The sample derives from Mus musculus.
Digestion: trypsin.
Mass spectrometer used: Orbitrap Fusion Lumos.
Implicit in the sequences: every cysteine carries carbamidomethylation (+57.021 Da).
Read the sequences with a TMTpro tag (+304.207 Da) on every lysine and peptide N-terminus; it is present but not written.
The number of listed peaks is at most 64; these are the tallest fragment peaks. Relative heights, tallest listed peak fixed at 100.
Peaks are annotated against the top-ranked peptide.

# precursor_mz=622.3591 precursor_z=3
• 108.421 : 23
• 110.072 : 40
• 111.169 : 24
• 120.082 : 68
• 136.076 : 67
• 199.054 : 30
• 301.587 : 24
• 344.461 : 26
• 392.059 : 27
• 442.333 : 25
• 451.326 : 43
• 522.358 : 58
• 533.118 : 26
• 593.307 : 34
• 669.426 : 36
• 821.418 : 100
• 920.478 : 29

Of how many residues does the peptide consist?
A total of 10 residues.

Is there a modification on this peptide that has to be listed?
The answer is no.

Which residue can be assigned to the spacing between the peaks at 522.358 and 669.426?
Peak-to-peak difference 147.068; matches phenylalanine (F), residue mass 147.068.

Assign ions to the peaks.
821.418 b4 | 120.082 imm(F) | 136.076 imm(Y) | 522.358 y2 | 451.326 y1 | 669.426 y3 | 593.307 b2 | 920.478 b5

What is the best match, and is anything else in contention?
CQIDVLYFAK
Match confidence: near certain

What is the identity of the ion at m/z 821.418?
m/z: 821.418 | Ion: b4 | Description: the first 4 residues (CQID), charge 1+